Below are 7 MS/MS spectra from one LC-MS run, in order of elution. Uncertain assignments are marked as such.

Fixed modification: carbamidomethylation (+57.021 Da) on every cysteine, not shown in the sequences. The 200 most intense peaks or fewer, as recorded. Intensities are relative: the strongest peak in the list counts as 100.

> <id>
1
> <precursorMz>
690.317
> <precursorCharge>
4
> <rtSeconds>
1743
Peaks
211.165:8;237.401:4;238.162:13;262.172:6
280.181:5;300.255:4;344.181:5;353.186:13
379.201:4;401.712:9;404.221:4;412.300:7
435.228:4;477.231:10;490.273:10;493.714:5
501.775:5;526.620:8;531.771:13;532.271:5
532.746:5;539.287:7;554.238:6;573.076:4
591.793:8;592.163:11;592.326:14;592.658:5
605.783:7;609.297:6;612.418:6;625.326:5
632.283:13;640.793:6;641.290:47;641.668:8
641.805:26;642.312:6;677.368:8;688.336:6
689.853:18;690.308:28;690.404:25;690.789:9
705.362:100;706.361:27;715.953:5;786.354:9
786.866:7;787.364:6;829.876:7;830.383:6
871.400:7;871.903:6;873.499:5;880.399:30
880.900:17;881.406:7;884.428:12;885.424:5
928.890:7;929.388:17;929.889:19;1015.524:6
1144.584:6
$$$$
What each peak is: 262.172 y2-H2O, 280.181 y2, 344.181 b6-H2O++, 353.186 b6++, 401.712 b7++, 412.300 y3, 490.273 b4, 501.775 b9++, 612.418 y5, 677.368 a6, 688.336 b6-NH3, 705.362 b6, 706.361 b6 isotope, 786.354 y13-H3PO4++, 829.876 y14-H3PO4++, 830.383 y14-H3PO4++ isotope, 880.399 y15-H3PO4++, 880.900 y15-H3PO4++ isotope, 881.406 y15-H3PO4++ 2nd isotope, 929.388 y15++, 929.889 y15++ isotope, 1144.584 y9
Peptide matches:
* R[+6.0201]PTETNPVTSNS[+79.9663]DEECNETVK[+4.0251]EK[+4.0251], favoured, 75%
* R[+6.0201]PTETNPVTS[+79.9663]NSDEECNETVK[+4.0251]EK[+4.0251], outside chance, 20%
The site of the modification is ambiguous.
Measured neutral mass: 2757.239 Da

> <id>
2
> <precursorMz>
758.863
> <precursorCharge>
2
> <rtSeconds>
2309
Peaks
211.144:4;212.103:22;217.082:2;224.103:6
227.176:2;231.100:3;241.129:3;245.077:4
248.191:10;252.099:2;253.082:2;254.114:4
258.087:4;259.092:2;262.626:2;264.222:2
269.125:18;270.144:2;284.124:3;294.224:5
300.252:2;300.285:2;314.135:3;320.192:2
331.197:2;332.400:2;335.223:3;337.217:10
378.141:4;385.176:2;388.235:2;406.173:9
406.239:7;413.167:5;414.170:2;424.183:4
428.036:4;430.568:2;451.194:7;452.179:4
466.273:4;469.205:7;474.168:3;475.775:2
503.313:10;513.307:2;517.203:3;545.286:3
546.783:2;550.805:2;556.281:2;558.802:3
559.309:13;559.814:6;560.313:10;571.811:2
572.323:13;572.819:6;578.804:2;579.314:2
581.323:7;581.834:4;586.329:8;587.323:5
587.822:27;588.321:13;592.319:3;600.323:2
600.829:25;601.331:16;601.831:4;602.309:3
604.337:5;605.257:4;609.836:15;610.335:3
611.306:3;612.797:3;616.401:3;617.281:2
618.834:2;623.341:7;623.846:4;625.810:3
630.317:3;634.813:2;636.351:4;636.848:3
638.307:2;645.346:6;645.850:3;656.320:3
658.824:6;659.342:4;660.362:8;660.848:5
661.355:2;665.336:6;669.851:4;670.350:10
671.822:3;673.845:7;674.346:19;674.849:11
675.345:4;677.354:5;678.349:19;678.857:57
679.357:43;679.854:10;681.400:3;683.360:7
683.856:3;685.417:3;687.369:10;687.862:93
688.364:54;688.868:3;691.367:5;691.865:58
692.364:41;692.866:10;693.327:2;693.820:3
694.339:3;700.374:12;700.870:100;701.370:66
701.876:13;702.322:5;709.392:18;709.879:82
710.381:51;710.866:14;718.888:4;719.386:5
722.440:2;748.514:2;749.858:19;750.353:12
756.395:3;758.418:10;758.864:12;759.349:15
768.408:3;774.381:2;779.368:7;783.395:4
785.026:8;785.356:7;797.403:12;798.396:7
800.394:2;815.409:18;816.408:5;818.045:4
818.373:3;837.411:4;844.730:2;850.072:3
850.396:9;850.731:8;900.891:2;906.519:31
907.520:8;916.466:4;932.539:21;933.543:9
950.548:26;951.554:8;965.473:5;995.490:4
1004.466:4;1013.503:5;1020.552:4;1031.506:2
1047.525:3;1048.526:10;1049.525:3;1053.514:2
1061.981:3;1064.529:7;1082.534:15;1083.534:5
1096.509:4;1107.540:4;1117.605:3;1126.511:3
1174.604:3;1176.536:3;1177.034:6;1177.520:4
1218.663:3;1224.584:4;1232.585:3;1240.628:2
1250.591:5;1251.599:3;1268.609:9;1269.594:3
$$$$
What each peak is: 269.125 int. GPN, 320.192 y2-NH3, 337.217 y2, 406.239 y3-H3PO4, 451.194 b5-H2O, 452.179 b5-NH3, 469.205 b5, 475.775 y8-H3PO4++, 581.323 y10-H3PO4++, 604.337 y5-H3PO4, 605.257 y4, 609.836 y11-H3PO4++, 610.335 y11-H3PO4++ isotope, 630.317 y10++, 634.813 b12-H3PO4++, 645.346 y12-H3PO4++, 645.850 y12-H3PO4++ isotope, 658.824 y11++, 694.339 y12++, 702.322 y5, 709.879 precursor-H3PO4++, 710.381 precursor-H3PO4++ isotope, 749.858 precursor-H2O++, 750.353 precursor-H2O++ isotope, 758.864 precursor++, 797.403 b8-H2O, 798.396 b8-NH3, 815.409 b8, 816.408 b8 isotope, 950.548 y8-H3PO4, 951.554 y8-H3PO4 isotope, 995.490 b10-H2O, 1013.503 b10, 1031.506 y8-NH3, 1048.526 y8, 1049.525 y8 isotope, 1082.534 b11-H3PO4, 1083.534 b11-H3PO4 isotope, 1218.663 y11-H3PO4, 1268.609 b12-H3PO4
Peptide matches:
* EAGPNPSR[+6.0201]PTS[+79.9663]WK[+4.0251], probable, 95%
Measured neutral mass: 1515.711 Da

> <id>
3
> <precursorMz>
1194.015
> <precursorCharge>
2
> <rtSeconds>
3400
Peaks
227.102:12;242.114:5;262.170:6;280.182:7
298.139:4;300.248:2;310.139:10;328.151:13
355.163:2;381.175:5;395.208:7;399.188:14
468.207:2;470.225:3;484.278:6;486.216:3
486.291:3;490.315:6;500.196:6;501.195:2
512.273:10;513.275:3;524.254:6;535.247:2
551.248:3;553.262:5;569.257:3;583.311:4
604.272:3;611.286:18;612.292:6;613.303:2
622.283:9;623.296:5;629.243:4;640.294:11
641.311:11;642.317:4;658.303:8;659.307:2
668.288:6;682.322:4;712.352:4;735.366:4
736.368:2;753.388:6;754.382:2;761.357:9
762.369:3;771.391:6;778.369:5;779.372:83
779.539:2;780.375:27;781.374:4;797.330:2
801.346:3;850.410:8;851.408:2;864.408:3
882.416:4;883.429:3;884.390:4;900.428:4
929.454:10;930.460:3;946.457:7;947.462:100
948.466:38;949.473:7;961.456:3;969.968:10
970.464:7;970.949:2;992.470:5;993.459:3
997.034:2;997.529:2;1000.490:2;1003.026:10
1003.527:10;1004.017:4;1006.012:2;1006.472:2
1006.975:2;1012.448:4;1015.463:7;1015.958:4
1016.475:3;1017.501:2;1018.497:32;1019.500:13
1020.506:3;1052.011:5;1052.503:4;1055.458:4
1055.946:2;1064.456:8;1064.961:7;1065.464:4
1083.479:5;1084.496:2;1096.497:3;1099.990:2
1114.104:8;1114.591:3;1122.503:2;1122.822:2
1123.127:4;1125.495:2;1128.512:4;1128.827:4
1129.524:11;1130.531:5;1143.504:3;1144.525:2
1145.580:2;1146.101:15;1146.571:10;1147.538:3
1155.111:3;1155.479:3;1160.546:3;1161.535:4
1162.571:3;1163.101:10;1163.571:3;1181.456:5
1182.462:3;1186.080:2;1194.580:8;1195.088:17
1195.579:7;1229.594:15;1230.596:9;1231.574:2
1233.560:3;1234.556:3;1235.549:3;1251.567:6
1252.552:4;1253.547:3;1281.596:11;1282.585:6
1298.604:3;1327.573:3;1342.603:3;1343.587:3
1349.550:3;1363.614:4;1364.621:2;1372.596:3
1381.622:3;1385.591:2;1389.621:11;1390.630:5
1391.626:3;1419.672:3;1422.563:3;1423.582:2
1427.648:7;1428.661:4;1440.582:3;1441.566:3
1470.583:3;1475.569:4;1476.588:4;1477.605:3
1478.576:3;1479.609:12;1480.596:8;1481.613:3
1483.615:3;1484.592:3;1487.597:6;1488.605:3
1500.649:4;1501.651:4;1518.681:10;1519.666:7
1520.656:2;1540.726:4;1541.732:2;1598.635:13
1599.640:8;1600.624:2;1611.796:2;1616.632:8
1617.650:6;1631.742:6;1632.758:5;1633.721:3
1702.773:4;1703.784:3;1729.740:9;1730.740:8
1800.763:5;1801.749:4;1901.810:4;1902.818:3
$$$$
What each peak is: 227.102 int. PE, 242.114 b3-H2O, 262.170 y2-H2O, 280.182 y2, 298.139 int. APE, 310.139 int. PET-H2O, 328.151 int. PET, 395.208 y3, 399.188 int. TAPE, 468.207 b5-H2O, 486.216 b5, 500.196 int. PASED, 501.195 int. PASED isotope, 512.273 int. PETAI, 513.275 int. PETAI isotope, 524.254 y4, 553.262 int. PAPASE, 569.257 b6-H2O, 611.286 y5, 612.292 y5 isotope, 629.243 int. PASEDE, 640.294 b7-H2O, 641.311 int. PETAIE, 642.317 int. PETAIE isotope, 658.303 b7, 659.307 b7 isotope, 682.322 y6, 753.388 b8-H2O, 761.357 y7-H2O, 771.391 b8, 779.372 y7, 780.375 y7 isotope, 781.374 y7 2nd isotope, 850.410 y8, 851.408 y8 isotope, 882.416 b9-H2O, 900.428 b9, 929.454 y9-H2O, 930.460 y9-H2O isotope, 947.462 y9, 948.466 y9 isotope, 949.473 y9 2nd isotope, 1000.490 y10-H2O, 1015.463 y19-H3PO4++, 1015.958 y19-H3PO4++ isotope, 1018.497 y10, 1019.500 y10 isotope, 1020.506 y10 2nd isotope, 1055.458 y19-H2O++, 1055.946 y19-NH3++, 1064.456 y19++, 1064.961 y19++ isotope, 1065.464 y19++ 2nd isotope, 1099.990 y20++, 1129.524 y11-NH3, 1130.531 y11-NH3 isotope, 1143.504 b11-H3PO4, 1146.571 y11, 1229.594 y12-H3PO4, 1230.596 y12-H3PO4 isotope, 1327.573 y12, 1342.603 b13-H3PO4, 1389.621 y13-H3PO4, 1390.630 y13-H3PO4 isotope, 1391.626 y13-H3PO4 2nd isotope, 1422.563 b13-H2O, 1440.582 b13, 1470.583 y13-NH3, 1487.597 y13, 1488.605 y13 isotope, 1518.681 y14-H3PO4, 1598.635 y14-H2O, 1599.640 y14-H2O isotope, 1616.632 y14, 1631.742 y15-H3PO4, 1632.758 y15-H3PO4 isotope, 1702.773 y16-H3PO4, 1703.784 y16-H3PO4 isotope, 1729.740 y15, 1730.740 y15 isotope, 1800.763 y16, 1901.810 y17, 1902.818 y17 isotope
Peptide matches:
* STAPETAIECT[+79.9663]QAPAPASEDEK[+4.0251], secure, 99%
Measured neutral mass: 2386.015 Da

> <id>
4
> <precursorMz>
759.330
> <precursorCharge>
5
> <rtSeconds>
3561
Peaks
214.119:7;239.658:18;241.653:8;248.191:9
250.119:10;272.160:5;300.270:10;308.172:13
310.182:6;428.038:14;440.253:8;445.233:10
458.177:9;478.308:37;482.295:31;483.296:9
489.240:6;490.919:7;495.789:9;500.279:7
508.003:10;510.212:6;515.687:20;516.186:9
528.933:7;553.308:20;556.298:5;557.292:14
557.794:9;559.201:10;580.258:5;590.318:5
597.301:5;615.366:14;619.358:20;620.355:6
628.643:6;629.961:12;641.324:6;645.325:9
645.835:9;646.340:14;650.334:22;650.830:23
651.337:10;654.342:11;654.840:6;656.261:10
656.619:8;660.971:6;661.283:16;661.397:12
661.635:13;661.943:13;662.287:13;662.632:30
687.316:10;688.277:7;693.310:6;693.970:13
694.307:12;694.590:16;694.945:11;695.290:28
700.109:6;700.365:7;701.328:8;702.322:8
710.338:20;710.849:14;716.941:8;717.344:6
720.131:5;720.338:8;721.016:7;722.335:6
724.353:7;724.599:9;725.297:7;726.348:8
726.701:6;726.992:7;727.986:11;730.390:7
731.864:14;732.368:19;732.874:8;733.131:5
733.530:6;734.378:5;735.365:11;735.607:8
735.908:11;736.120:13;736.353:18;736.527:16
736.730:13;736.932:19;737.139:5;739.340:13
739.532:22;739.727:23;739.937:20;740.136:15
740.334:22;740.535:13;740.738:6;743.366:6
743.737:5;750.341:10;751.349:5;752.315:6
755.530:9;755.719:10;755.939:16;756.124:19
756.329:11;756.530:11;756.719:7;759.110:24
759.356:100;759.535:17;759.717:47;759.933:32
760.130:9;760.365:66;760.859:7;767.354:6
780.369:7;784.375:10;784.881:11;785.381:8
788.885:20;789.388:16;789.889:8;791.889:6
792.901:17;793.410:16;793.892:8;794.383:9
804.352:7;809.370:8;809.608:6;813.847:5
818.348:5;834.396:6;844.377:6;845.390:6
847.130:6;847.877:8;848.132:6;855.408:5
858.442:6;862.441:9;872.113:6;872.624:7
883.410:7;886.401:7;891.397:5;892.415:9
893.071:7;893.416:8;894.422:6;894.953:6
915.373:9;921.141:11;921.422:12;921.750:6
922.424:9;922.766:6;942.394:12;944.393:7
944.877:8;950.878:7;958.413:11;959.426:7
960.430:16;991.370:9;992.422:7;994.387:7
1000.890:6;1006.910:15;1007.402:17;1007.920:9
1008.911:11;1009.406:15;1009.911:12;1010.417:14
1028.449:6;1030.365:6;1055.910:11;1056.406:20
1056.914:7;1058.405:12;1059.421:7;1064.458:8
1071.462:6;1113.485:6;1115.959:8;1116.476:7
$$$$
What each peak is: 310.182 y2, 736.527 y30^5, 736.730 y30^5 isotope, 736.932 y30^5 2nd isotope, 737.139 y30^5 3rd isotope, 740.334 y5, 755.719 precursor-H2O^5, 755.939 precursor-NH3^5, 844.377 y12-NH3++, 960.430 y14++, 992.422 y7
Peptide matches:
* NSTLPM[+15.9949]EETSPCSSR[+6.0201]SSQSYR[+6.0201]HYSDHWEDER[+6.0201], uncertain, 55%
* something unlisted, uncertain, 45%
Measured neutral mass: 3791.614 Da

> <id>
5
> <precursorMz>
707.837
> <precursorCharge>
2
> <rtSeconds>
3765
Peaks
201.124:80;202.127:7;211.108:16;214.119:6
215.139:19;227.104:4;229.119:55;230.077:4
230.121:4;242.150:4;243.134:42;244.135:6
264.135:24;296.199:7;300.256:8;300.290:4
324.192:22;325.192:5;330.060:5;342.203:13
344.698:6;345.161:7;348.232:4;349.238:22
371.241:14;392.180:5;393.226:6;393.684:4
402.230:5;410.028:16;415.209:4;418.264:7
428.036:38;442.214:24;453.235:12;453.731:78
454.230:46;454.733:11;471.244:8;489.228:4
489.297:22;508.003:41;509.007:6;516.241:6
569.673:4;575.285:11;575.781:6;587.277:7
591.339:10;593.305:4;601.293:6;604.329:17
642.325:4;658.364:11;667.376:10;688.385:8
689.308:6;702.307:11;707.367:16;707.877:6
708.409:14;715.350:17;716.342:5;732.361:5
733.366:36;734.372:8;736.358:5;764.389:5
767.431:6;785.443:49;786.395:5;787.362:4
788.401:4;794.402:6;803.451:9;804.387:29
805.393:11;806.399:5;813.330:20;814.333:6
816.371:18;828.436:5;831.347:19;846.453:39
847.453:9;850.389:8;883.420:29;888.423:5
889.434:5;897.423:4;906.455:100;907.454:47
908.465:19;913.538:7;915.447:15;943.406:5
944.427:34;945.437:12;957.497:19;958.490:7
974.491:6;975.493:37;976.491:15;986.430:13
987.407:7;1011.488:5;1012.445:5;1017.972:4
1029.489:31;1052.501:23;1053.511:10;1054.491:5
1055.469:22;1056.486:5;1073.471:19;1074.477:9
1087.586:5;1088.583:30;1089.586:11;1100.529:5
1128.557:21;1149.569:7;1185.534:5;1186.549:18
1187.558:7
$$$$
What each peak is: 201.124 a2, 202.127 a2 isotope, 211.108 b2-H2O, 229.119 b2, 230.121 b2 isotope, 324.192 b3-H2O, 325.192 b3-H2O isotope, 342.203 b3, 349.238 y3, 418.264 y4-H3PO4, 453.235 b4-H2O, 471.244 b4, 489.297 y5-H3PO4, 516.241 y4, 587.277 y5, 604.329 y6-H3PO4, 702.307 y6, 733.366 y7-H3PO4, 734.372 y7-H3PO4 isotope, 813.330 y7-H2O, 814.333 y7-H2O isotope, 831.347 y7, 846.453 y8-H3PO4, 847.453 y8-H3PO4 isotope, 944.427 y8, 945.437 y8 isotope, 975.493 y9-H3PO4, 976.491 y9-H3PO4 isotope, 1055.469 y9-H2O, 1073.471 y9, 1074.477 y9 isotope, 1088.583 y10-H3PO4, 1089.586 y10-H3PO4 isotope, 1186.549 y10, 1187.558 y10 isotope
Peptide matches:
* EVIEIEDAS[+79.9663]PTK[+4.0251], secure, 98%
Measured neutral mass: 1413.659 Da

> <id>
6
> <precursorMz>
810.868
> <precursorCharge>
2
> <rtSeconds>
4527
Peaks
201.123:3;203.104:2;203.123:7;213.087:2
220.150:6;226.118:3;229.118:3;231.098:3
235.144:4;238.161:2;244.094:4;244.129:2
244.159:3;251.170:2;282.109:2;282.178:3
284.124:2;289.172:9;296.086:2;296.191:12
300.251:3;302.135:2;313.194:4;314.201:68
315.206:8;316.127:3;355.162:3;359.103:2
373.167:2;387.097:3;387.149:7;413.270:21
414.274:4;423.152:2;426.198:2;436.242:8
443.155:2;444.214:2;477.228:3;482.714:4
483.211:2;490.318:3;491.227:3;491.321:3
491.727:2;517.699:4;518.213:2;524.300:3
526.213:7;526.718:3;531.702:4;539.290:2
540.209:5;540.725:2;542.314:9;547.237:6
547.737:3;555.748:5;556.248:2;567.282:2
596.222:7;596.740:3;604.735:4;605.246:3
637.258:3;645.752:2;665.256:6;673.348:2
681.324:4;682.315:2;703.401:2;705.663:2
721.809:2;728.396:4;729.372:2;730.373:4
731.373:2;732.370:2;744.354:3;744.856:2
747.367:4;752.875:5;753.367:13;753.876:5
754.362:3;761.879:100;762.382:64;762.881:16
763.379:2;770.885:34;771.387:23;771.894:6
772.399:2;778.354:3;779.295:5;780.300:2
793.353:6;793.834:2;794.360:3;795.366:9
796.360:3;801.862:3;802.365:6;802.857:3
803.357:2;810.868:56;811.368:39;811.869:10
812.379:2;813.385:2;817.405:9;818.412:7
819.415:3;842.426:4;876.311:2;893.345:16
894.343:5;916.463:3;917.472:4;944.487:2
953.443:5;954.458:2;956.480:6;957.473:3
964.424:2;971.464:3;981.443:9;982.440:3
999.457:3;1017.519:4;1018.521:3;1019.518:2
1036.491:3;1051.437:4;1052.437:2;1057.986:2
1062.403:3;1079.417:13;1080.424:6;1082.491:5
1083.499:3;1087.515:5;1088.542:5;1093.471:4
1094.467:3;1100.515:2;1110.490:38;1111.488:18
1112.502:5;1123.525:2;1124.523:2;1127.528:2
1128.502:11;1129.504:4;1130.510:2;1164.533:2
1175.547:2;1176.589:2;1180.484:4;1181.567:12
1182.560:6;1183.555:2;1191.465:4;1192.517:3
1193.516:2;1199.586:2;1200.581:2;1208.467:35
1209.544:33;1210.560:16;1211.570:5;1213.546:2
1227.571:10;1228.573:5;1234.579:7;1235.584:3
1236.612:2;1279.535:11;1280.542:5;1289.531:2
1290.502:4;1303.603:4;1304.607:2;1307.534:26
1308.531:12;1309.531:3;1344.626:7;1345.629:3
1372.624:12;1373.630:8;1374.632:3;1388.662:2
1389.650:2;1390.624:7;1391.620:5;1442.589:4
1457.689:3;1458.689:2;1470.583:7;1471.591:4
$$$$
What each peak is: 201.123 int. EV-CO, 203.123 b2-NH3, 220.150 b2, 229.118 int. EV, 289.172 b3-H3PO4, 296.191 y2-H2O, 314.201 y2, 315.206 y2 isotope, 316.127 int. WE, 387.149 b3, 413.270 y3, 414.274 y3 isotope, 436.242 b4-H3PO4, 491.227 b8-H3PO4++, 491.727 b8-H3PO4++ isotope, 524.300 y4-H2O, 531.702 b8-NH3++, 540.209 b8++, 542.314 y4, 555.748 b9-H3PO4++, 556.248 b9-H3PO4++ isotope, 567.282 b5-H3PO4, 596.222 b9-NH3++, 604.735 b9++, 637.258 a5, 645.752 b10-NH3++, 665.256 b5, 681.324 b6-H3PO4, 728.396 y5, 761.879 precursor-H3PO4++, 762.382 precursor-H3PO4++ isotope, 762.881 precursor-H3PO4++ 2nd isotope, 763.379 precursor-H3PO4++ 3rd isotope, 779.295 b6, 780.300 b6 isotope, 795.366 b7-H3PO4, 801.862 precursor-H2O++, 802.365 precursor-NH3++, 810.868 precursor++, 811.368 precursor++ isotope, 811.869 precursor++ 2nd isotope, 842.426 y6, 876.311 b7-NH3, 893.345 b7, 894.343 b7 isotope, 956.480 y7, 981.443 b8-H3PO4, 982.440 b8-H3PO4 isotope, 1062.403 b8-NH3, 1079.417 b8, 1080.424 b8 isotope, 1087.515 y8, 1110.490 b9-H3PO4, 1111.488 b9-H3PO4 isotope, 1208.467 b9, 1209.544 b10-H3PO4, 1234.579 y9, 1235.584 y9 isotope, 1279.535 a10, 1280.542 a10 isotope, 1289.531 b10-H2O, 1290.502 b10-NH3, 1303.603 y10-H3PO4, 1304.607 y10-H3PO4 isotope, 1307.534 b10, 1308.531 b10 isotope, 1309.531 b10 2nd isotope, 1372.624 b11-H3PO4, 1373.630 b11-H3PO4 isotope, 1374.632 b11-H3PO4 2nd isotope, 1470.583 b11, 1471.591 b11 isotope
Peptide matches:
* GR[+6.0201]S[+79.9663]FMNNWEVYK[+4.0251], secure, 99%
Measured neutral mass: 1619.721 Da

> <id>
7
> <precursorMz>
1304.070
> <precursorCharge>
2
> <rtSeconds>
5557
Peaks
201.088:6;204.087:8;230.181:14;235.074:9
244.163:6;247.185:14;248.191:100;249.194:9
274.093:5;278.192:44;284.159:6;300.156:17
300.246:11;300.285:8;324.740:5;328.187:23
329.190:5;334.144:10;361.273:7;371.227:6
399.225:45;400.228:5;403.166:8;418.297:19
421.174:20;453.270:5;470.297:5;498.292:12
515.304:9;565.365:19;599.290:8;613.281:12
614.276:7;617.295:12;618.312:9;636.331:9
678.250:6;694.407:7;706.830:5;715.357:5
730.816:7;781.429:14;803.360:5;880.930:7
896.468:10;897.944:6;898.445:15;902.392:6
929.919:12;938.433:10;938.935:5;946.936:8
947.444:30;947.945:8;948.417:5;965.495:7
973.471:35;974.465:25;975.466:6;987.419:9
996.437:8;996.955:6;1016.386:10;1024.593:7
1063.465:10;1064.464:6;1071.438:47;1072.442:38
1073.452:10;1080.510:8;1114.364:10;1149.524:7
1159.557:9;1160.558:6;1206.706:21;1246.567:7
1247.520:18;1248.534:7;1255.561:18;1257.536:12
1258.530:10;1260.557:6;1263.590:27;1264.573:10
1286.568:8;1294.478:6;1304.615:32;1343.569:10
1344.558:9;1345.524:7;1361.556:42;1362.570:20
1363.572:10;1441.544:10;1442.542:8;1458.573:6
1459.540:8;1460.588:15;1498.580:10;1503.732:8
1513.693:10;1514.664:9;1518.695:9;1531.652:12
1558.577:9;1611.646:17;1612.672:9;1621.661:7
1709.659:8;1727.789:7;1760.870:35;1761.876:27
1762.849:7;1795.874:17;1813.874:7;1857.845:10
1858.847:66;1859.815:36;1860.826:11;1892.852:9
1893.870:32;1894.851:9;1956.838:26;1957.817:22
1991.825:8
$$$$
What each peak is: 235.074 b2, 278.192 y2, 334.144 b3, 403.166 b4-H2O, 421.174 b4, 515.304 y5-H3PO4, 599.290 b6-H2O, 613.281 y5, 617.295 b6, 946.936 y18-H3PO4++, 973.471 y9-H3PO4, 987.419 y18-NH3++, 1071.438 y9, 1072.442 y9 isotope, 1073.452 y9 2nd isotope, 1159.557 y11-H3PO4, 1160.558 y11-H3PO4 isotope, 1257.536 y11, 1258.530 y11 isotope, 1260.557 y23++, 1518.695 b15-H2O, 1892.852 y18-H3PO4
Peptide matches:
* SM[+15.9949]VSPVPS[+79.9663]PTGTISVPNSCPAS[+79.9663]PR[+6.0201], uncertain, 50%
* SM[+15.9949]VSPVPSPTGT[+79.9663]ISVPNSCPAS[+79.9663]PR[+6.0201], outside chance, 30%
* SM[+15.9949]VSPVPSPT[+79.9663]GTISVPNSCPAS[+79.9663]PR[+6.0201], outside chance, 10%
The site of the modification is ambiguous.
Measured neutral mass: 2606.125 Da

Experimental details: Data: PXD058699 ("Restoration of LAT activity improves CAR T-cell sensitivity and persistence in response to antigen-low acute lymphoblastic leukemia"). The sample originates from Homo sapiens. The protease used was trypsin. Instrument = Q Exactive HF-X; fragmentation = HCD.